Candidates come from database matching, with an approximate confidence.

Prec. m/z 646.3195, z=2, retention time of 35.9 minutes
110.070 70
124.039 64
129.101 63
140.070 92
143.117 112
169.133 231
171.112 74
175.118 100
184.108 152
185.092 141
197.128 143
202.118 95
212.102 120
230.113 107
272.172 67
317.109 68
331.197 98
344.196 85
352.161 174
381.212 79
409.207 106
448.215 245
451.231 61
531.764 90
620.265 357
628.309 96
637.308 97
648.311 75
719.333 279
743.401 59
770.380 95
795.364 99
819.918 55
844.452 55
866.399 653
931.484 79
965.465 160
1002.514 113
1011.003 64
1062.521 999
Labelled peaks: 175.12 y1 | 448.22 y4 | 620.27 y6 | 719.33 y7 | 866.40 y8 | 965.47 y9 | 1062.52 y10 | 531.76 y10²⁺ | 230.11 b2 | 212.10 b2-H2O | 409.21 b4-NH3 | 202.12 a2 | 637.31 prec-H2O²⁺ | 169.13 internal PV-CO | 197.13 internal PV | 317.11 internal GDSG | 344.20 internal PVF
Suggested sequence: QTPVFVGDSGER (99%)
Modifications: none | Calculated mass: 1290.6204 Da | Bonds covered: 7 of 11 | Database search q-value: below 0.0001 | Species: Toxoplasma gondii | Precursor neutral mass: 1290.624 Da | Order not fixed by the main ion series: Q1-T2, G7-D8, S9-E11

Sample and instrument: Origin (species): Toxoplasma gondii ME49. Protease: trypsin. Instrument | Orbitrap Eclipse.